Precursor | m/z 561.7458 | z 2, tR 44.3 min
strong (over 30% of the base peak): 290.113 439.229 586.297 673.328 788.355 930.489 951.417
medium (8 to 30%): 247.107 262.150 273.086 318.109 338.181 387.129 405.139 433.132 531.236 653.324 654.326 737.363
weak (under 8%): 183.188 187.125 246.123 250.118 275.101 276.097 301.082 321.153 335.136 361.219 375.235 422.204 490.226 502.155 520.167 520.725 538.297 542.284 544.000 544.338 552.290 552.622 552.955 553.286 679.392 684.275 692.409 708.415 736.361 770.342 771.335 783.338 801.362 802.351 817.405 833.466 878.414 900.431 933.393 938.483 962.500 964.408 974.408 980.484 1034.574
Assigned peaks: 338.181 y2 +YR, 439.229 y3 +T, 586.297 y4 +F, 673.328 y5 +S, 788.355 y6 +D, 951.417 y7 +Y, 335.136 b2 +(+43.01)-QY, 321.153 y2-17, 422.204 y3-17, 770.342 y6-18, 771.335 y6-17, 318.109 b2-17, 433.132 b3-17, 520.167 b4-17
ID: (+43.01)-QYDSFTYR
Probability correct: 99%
Modified residues: carbamylation on the N-terminus | Calculated monoisotopic mass: 1121.4778 Da | Error: -0.7 ppm | Cleavages seen: 6 of 7 | Observed mass: 1121.477 Da

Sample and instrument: The sample analysed here came from Homo sapiens. The sample: strain: BT-474; material: cultured breast cancer cells; extract: full proteome, hydrophilic strong anion exchange fractionation; fraction: 18. Proteolysis was carried out with trypsin. Fragmentation by HCD.